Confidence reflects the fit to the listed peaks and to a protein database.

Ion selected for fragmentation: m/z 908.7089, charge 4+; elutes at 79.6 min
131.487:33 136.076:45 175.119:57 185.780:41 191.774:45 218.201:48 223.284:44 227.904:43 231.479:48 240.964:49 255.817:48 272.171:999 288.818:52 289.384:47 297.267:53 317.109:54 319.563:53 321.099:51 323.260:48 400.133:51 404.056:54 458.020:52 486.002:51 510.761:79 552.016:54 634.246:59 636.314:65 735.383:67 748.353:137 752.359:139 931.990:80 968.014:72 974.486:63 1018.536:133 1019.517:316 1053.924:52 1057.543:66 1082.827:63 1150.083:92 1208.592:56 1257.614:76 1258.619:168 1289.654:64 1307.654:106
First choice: GGSDYTAALLAEALHASRVDIWTDVPGIYTTDPR
How sure: toss-up, 60%
Next best: another sequence or form, toss-up, 40%
Fragment matches:
m/z 136.076: immonium Y
m/z 175.119: y1
m/z 272.171: y2
m/z 317.109: b4
m/z 634.246: b7-H2O
m/z 752.359: y6
m/z 1019.517: y9
m/z 1150.083: y20++
m/z 1257.614: b24++

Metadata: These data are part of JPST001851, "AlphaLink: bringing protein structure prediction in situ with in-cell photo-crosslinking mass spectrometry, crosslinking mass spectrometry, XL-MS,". The specimen is from Escherichia coli. Sample details: run type: fraction series; strain: K12; material: cells; treatment: photo-leucine labelling and in-cell UV crosslinking; dose: 0.75 mM photo-leucine; time: 22 h growth; medium: M9 minimal medium with 0.2% glucose; extract: membrane fraction, crosslinked peptides enriched by SCX and SEC; fraction: SCX18_SEC6. Enzyme used for proteolysis: trypsin. Instrument of acquisition: Orbitrap Fusion Lumos.